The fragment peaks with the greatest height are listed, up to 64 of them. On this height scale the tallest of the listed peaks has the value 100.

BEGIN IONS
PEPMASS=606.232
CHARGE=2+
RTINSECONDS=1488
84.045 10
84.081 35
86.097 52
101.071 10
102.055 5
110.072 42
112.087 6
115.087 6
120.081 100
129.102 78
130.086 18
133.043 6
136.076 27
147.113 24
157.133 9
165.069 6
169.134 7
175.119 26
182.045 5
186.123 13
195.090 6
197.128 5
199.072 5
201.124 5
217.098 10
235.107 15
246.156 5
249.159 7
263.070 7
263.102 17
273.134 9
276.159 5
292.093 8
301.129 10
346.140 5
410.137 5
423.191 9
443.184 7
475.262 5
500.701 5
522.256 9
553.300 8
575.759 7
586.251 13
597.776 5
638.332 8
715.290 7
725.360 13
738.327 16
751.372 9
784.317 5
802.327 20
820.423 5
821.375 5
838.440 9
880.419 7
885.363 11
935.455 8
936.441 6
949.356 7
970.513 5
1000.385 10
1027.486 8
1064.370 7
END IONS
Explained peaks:
147.113 → y1 +K
276.159 → y2 +E
423.191 → y3 +M[+15.9949]
586.251 → y4 +Y
715.290 → y5 +E
802.327 → y6 +S
949.356 → y7 +M[+15.9949]
263.102 → b2 +FD
410.137 → b3 +M[+15.9949]
129.102 → y1-H2O
130.086 → y1-NH3
522.256 → y4-CH4SO
738.327 → y6-CH4SO
784.317 → y6-H2O
885.363 → y7-CH4SO
1000.385 → y8-CH4SO
346.140 → b3-CH4SO
235.107 → a2
84.045 → E-H2O immonium
84.081 → K-NH3 immonium
102.055 → E immonium
120.081 → F immonium
136.076 → Y immonium
Peptide call: FDM[+15.9949]SEYM[+15.9949]EK, probability 99%
Modifications: oxidation on M3 and oxidation on M7; Formula: C51H74N10O20S2; Calculated mass: 1210.4522 Da; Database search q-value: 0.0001; Neutral mass: 1210.449 Da; Order not fixed by the main ion series: F1-D2

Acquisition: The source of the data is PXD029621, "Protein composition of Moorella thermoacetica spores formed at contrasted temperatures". The sample analysed here came from Moorella thermoacetica ATCC 39073. Sample conditions: strain: ATCC 39073; material: spores; treatment: sporulation at 55 °C; medium: meat liver agar; extract: total spore protein extract. Digestion protease: trypsin. Measured on Exactive Plus (HCD).